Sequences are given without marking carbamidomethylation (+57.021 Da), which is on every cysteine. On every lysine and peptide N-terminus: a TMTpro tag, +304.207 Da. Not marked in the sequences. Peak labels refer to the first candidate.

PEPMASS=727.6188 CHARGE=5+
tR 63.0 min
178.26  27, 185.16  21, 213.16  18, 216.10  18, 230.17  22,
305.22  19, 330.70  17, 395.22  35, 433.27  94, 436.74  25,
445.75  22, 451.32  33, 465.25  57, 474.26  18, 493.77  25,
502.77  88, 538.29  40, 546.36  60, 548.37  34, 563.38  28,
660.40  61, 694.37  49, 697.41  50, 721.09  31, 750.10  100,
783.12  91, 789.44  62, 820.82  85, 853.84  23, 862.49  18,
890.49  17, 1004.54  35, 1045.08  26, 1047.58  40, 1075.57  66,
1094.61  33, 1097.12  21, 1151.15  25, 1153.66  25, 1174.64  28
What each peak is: 185.16 (int VL-CO), 213.16 (int VL), 216.10 (int TGG), 305.22 (intact tag), 433.27 (b1), 451.32 (y1), 546.36 (b2), 563.38 (y4++), 660.40 (b3), 697.41 (y12+++), 721.09 (y13+++), 750.10 (y14+++), 783.12 (y15+++), 789.44 (b4), 820.82 (y16+++), 853.84 (y17+++), 862.49 (y9++), 890.49 (b5), 1004.54 (b7), 1047.58 (a8), 1075.57 (b8), 1174.64 (b9)
Match: QLNETGGAVLVSAPIRPEEQDKLEK (99%)
Modifications: only the fixed ones; Molecular formula: C141[13C]21H272N36[15N]6O50; Theoretical neutral mass: 3633.0559 Da; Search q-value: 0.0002; Protein match: Dystrophin (Dmd, P11531); Position in protein: 2269-2293; Residues the ladder does not order: P14-R16, P17-D21, K22-E24

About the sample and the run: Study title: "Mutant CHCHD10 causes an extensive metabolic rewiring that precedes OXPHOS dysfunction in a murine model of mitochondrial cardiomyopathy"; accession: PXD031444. The material is from Mus musculus. The sample: material: heart. Enzymatic digestion was performed using trypsin. Tandem mass spectra were obtained on Orbitrap Fusion Lumos by means of HCD fragmentation.